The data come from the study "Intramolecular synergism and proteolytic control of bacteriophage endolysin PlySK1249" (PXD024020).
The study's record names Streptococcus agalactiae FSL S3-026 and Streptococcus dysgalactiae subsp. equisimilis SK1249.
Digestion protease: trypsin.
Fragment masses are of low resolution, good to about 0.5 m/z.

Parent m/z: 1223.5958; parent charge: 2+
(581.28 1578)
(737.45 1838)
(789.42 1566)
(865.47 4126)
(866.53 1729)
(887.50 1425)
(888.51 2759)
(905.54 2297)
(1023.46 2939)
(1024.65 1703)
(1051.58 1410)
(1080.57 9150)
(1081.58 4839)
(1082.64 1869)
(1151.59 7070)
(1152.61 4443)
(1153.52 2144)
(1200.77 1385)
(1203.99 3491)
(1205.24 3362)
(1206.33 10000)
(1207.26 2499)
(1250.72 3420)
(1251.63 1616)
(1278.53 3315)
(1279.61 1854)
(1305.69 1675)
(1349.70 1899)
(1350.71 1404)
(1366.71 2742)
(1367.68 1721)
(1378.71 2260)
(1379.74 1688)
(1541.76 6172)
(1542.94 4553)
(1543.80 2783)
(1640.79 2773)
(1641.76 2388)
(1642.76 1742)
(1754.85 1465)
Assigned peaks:
581.28,y5
737.45,y7 +GV
865.47,y9 +GA
1023.46,y11 +GT
1080.57,y12 +G
1151.59,y13 +A
1250.72,y14 +V
1378.71,y15 +Q
1541.76,y16 +Y
1640.79,y17 +V
905.54,b9
1366.71,b13
789.42,b8-NH3
887.50,b9-H2O
888.51,b9-NH3
1051.58,b10-NH3
1349.70,b13-NH3
866.53,y9 13C
1024.65,y11 13C
1081.58,y12 13C
1152.61,y13 13C
1251.63,y14 13C
1350.71,b13-NH3 13C
1367.68,b13 13C
1379.74,y15 13C
1542.94,y16 13C
1641.76,y17 13C
Likeliest peptide: QYASGADIVYQVAGGTGAGVFSEAK, probable
Calculated mass: 2445.1812 Da
Share of listed intensity explained: 68%
Cleavages seen: 10 of 24
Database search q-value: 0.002
Peptide ends: one end was not made by the enzyme
Residues the ladder does not order: Q1-I8, G15-T16, G17-A18, G19-V20, F21-K25